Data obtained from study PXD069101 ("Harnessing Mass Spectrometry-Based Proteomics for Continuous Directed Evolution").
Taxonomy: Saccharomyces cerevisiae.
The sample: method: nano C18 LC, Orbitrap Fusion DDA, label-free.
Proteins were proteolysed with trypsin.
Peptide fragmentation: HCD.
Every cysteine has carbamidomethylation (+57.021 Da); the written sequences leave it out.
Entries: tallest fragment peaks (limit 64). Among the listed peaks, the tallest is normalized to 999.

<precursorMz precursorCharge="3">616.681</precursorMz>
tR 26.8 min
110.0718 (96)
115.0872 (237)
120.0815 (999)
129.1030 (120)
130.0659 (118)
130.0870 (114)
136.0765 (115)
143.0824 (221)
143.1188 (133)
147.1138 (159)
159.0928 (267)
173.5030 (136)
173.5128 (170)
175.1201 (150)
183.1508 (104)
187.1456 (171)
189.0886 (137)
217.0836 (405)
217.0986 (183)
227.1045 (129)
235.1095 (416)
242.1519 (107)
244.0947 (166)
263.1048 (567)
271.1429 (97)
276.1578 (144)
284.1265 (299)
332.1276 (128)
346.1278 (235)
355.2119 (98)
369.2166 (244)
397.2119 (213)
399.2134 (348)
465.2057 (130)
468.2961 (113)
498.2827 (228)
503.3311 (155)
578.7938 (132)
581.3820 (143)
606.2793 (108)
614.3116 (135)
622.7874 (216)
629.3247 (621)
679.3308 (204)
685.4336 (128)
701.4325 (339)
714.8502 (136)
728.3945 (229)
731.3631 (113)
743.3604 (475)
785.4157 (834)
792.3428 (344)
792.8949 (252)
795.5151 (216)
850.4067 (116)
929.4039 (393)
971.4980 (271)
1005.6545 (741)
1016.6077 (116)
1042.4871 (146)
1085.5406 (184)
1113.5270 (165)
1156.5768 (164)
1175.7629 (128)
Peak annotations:
ion	m/z
y1	147.1138
y3	355.2119
y4	468.2961
y5	581.3820
y7	795.5151
y9	1005.6545
y9(2+)	503.3311
y11	1175.7629
y13(2+)	701.4325
b2	217.0836
b3	346.1278
y1-H2O	129.1030
y1-NH3	130.0870
a2	189.0886
int PEG	284.1265
int PEGL	397.2119
H immonium	110.0718
Match: TDETPEGLPLTILLAHK
Certainty: 99%
PTMs: none
Formula: C83H138N20O27
Calculated mass: 1847.0040 Da